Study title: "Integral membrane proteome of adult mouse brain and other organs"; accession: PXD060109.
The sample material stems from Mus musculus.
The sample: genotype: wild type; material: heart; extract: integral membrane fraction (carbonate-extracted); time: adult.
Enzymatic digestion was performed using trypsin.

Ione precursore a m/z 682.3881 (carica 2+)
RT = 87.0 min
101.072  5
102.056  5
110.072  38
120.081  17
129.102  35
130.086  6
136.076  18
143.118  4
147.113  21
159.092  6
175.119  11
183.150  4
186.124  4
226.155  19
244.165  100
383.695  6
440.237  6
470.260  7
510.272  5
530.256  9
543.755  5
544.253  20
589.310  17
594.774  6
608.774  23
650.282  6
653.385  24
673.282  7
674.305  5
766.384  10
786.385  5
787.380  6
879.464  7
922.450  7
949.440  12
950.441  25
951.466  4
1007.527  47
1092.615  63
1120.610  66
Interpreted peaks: 244.165 (y2), 1120.610 (b10), 1092.615 (a10), 1007.527 (b9), 129.102 (y1-H2O), 147.113 (y1), 226.155 (y2-H2O), 766.384 (b6), 879.464 (b7), 130.086 (y1-NH3), 440.237 (b7²⁺), 383.695 (b6²⁺), 102.056 (immonium E), 101.072 (immonium Q)
ID: [Gln->pyro-Glu]-QRLEQQLAGIPK [confident]
Modifications: cyclisation to pyroglutamate on the N-terminus
Calculated mass: 1362.7619 Da
Precursor error: -0.2 ppm
Share of listed intensity explained: 58%
Cleavages seen: 5 of 11